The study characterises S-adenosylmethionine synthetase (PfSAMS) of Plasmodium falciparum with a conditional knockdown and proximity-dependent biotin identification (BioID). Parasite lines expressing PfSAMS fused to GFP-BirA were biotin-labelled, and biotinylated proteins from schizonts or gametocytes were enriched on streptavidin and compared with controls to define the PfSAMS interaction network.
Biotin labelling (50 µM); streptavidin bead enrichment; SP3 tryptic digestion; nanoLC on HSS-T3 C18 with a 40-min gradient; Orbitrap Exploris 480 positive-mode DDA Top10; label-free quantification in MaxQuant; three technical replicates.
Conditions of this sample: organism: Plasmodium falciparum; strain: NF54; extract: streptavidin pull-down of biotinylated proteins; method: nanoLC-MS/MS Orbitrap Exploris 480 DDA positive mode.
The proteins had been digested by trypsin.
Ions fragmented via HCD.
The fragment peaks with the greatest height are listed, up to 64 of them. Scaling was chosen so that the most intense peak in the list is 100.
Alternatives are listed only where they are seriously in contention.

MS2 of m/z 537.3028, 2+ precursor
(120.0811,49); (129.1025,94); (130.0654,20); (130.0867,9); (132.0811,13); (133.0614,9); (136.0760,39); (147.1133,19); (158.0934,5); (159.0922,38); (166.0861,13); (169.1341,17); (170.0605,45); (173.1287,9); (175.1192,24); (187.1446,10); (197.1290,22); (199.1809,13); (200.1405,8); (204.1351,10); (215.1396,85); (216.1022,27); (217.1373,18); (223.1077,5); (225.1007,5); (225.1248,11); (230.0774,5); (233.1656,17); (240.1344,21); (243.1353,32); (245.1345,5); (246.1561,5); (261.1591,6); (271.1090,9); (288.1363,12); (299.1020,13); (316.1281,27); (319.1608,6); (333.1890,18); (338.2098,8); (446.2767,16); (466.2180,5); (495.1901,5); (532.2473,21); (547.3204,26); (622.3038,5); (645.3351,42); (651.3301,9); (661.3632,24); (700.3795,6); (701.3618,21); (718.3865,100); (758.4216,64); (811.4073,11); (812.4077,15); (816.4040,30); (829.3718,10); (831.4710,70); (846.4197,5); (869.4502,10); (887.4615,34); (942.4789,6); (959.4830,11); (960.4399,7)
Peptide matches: {"ELLGNTLSAR": "99%"}
PTMs: none | Chemical formula: C45H80N14O16 | Monoisotopic mass: 1072.5877 Da | Backbone bonds with an ion: 8 of 9 | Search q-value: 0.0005 | Residues the ladder does not order: E1-L2
Marked peaks: 158.0934 (y1-NH3), 175.1192 (y1), 215.1396 (a2), 225.1248 (b2-H2O), 243.1353 (b2), 246.1561 (y2), 333.1890 (y3), 338.2098 (b3-H2O), 446.2767 (y4), 547.3204 (y5), 661.3632 (y6), 700.3795 (y7-H2O), 701.3618 (y7-NH3), 718.3865 (y7), 831.4710 (y8)